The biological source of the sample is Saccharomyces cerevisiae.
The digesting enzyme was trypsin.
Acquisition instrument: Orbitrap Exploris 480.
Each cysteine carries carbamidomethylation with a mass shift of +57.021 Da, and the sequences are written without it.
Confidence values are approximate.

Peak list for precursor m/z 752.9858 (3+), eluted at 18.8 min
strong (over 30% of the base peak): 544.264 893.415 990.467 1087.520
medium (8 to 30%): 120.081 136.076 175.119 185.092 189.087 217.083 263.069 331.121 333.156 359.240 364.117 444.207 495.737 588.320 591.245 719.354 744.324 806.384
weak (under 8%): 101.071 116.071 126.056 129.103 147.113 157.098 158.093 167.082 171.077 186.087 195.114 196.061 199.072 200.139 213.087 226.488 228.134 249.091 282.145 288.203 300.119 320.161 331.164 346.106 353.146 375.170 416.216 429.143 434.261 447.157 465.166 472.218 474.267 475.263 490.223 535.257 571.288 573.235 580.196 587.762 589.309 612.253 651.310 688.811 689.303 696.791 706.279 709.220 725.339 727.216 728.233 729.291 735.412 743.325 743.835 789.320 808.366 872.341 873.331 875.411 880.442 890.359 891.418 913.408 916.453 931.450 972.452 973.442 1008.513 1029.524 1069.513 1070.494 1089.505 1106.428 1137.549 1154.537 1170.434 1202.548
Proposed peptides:
  SENLM(ox)DTTM(ox)DPPSSMNDALR, 99%
Chemical formula: C88H145N25O38S3 | Monoisotopic mass: 2255.9344 Da | Error: +0.5 ppm | Cleavages seen: 14 of 19 | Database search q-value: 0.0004 | From protein: DNA replication licensing factor MCM7 (MCM7, P38132) | Organism: Saccharomyces cerevisiae
Fragment matches: y10²⁺ (544.264), y9 (990.467), y10 (1087.520), y8 (893.415), y9²⁺ (495.737), y7 (806.384), b2 (217.083), a2 (189.087), y3 (359.240), int(M(ox)D) (263.069), y1 (175.119), int(PS) (185.092), y6 (719.354), b4 (444.207), int(M(ox)DT) (364.117), b5 (591.245), y9-H2O (972.452), y10-H2O²⁺ (535.257), y1-NH3 (158.093), b10 (1170.434), y10-NH3 (1070.494), y5-NH3 (571.288), int(PS-CO) (157.098), int(M(ox)DTT) (465.166), y11 (1202.548), y10-H2O (1069.513), b8-H2O (890.359), int(PPS) (282.145), b6 (706.279), y4 (474.267), a4 (416.216), y2 (288.203), y9-NH3 (973.442), int(NL-CO) (200.139), int(NL) (228.134), y8-H2O (875.411), int(DP) (213.087), b5-H2O (573.235), b10-CH4SO (1106.428), int(PP) (195.114), int(NLM(ox)) (375.170), int(M(ox)DT-H2O) (346.106), int(TM(ox)) (249.091), b2-H2O (199.072), int(PS-H2O) (167.082), b7-CH4SO (743.325)